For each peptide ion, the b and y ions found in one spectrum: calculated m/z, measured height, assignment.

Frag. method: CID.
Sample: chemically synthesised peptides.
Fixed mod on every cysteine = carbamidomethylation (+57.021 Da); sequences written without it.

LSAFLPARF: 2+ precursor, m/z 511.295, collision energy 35
166.086 : 1% = y1
201.123 : 6% = b2
272.160 : 3% = b3
322.187 : 1% = y2
393.224 : 2% = y3
411.237 : 5% = y7++
419.229 : 21% = b4
428.756 : 8% = b8++
490.277 : 100% = y4
532.313 : 33% = b5
603.361 : 33% = y5
750.430 : 19% = y6
821.467 : 21% = y7
856.504 : 3% = b8
908.499 : 3% = y8

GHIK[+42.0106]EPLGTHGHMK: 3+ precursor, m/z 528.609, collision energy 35
195.088 : 35% = b2
239.642 : 1% = b4++
278.153 : 7% = y2
304.164 : 1% = b5++
305.150 : 5% = y5++
308.172 : 17% = b3
352.690 : 26% = b6++
355.674 : 6% = y6++
384.185 : 7% = y7++
409.232 : 3% = b7++
415.212 : 4% = y3
437.743 : 3% = b8++
440.727 : 2% = y8++
472.234 : 15% = y4
478.277 : 12% = b4
488.267 : 6% = b9++
489.253 : 40% = y9++
553.774 : 5% = y10++
556.796 : 7% = b10++
585.307 : 2% = b11++
607.320 : 37% = b5
609.293 : 11% = y5
638.827 : 53% = y11++
653.836 : 29% = b12++
695.369 : 100% = y12++
704.373 : 7% = b6
710.340 : 14% = y6
719.356 : 29% = b13++
763.898 : 2% = y13++
767.362 : 32% = y7
817.457 : 5% = b7
874.478 : 4% = b8
880.446 : 2% = y8
975.526 : 3% = b9
977.499 : 16% = y9
1106.541 : 5% = y10
1112.585 : 1% = b10

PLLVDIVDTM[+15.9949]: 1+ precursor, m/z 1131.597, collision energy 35
324.228 : 3% = b3
382.128 : 2% = y3
423.297 : 10% = b4
481.196 : 3% = y4
538.324 : 48% = b5
594.280 : 6% = y5
651.408 : 57% = b6
709.307 : 6% = y6
750.476 : 67% = b7
808.376 : 5% = y7
865.503 : 100% = b8
921.460 : 6% = y8
966.551 : 59% = b9